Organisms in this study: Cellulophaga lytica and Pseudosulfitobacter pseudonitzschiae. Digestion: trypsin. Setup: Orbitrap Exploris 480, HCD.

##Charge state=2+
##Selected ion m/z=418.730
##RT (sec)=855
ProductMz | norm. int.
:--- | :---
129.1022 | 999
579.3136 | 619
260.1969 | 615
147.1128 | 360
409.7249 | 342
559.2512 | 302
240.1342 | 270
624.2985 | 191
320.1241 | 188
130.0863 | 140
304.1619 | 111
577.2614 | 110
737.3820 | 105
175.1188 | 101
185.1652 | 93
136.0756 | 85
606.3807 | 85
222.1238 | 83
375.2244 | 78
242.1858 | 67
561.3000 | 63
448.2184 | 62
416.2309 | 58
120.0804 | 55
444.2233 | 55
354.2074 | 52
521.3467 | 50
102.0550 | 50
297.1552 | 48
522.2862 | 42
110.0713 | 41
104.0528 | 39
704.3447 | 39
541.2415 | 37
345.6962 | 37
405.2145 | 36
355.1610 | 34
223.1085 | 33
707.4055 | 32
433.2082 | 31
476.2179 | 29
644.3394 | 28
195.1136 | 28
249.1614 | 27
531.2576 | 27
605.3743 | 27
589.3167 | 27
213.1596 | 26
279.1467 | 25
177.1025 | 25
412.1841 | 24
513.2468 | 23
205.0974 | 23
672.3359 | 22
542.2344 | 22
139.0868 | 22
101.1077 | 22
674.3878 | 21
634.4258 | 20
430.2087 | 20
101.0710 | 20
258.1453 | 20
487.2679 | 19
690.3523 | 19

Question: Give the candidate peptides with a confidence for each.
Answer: EKGFDLK
Reliability: 99%
Close rivals: none found

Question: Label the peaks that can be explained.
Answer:
| m/z | ion |
|---|---|
| 101.1077 | imm(K) |
| 102.0550 | a1 |
| 120.0804 | imm(F) |
| 129.1022 | y1-18 |
| 130.0863 | y1-17 |
| 147.1128 | y1 |
| 177.1025 | int GF-28 |
| 205.0974 | int GF |
| 223.1085 | b4-17^2 |
| 240.1342 | b2-18 |
| 242.1858 | y2-18 |
| 258.1453 | b2 |
| 260.1969 | y2 |
| 297.1552 | b3-18 |
| 320.1241 | int GFD |
| 345.6962 | y6-17^2 |
| 354.2074 | y6^2 |
| 375.2244 | y3 |
| 409.7249 | p-18^2 |
| 433.2082 | int GFDL |
| 444.2233 | b4-18 |
| 448.2184 | int KGFD |
| 522.2862 | y4 |
| 559.2512 | b5-18 |
| 561.3000 | y5-18 |
| 577.2614 | b5 |
| 579.3136 | y5 |
| 672.3359 | b6-18 |
| 690.3523 | b6 |
| 707.4055 | y6 |

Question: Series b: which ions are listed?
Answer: b2, b5 and b6.

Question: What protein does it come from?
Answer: Dihydrolipoyl dehydrogenase (Celly_0193, F0RGK3, Cellulophaga lytica), residues 366 to 372.